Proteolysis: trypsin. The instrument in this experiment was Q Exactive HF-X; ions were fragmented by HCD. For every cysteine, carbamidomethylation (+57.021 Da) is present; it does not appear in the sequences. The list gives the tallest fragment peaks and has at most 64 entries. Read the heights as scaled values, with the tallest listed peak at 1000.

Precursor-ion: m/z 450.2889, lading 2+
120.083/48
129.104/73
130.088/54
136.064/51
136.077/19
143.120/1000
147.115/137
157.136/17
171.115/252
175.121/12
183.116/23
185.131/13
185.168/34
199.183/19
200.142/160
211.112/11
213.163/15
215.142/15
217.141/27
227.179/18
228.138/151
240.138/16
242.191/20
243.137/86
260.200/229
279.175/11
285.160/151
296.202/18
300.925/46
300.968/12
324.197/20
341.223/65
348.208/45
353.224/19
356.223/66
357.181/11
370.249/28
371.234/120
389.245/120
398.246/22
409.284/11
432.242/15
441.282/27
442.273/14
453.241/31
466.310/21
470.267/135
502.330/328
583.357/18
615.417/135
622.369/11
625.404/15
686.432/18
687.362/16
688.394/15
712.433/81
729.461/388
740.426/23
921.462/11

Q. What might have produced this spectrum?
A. GLNIIEIK
How sure: 99%

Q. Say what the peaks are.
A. y1-H2O 129.104, y1-NH3 130.088, a2 143.120, y1 147.115, b2 171.115, internal II-CO 199.183, internal LN-CO 200.142, internal IE-CO 215.142, internal II 227.179, internal LN 228.138, y2-H2O 242.191, internal IE 243.137, y2 260.200, b3 285.160, internal LNI 341.223, internal IIE 356.223, a4 370.249, y3-H2O 371.234, y3 389.245, b4 398.246, parent-H2O²⁺ 441.282, internal NIIE 470.267, y4 502.330, y5 615.417, b6-H2O 622.369, y6-NH3 712.433, y6 729.461

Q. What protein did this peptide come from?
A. 2-succinyl-5-enolpyruvyl-6-hydroxy-3-cyclohexene-1-carboxylate synthase (menD, A0A1D2LSD9, Brochothrix thermosphacta), residues 548 to 555.

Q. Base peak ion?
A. The peak at m/z 143.120 is a2: the first 2 residues (GL), charge 1+, minus CO.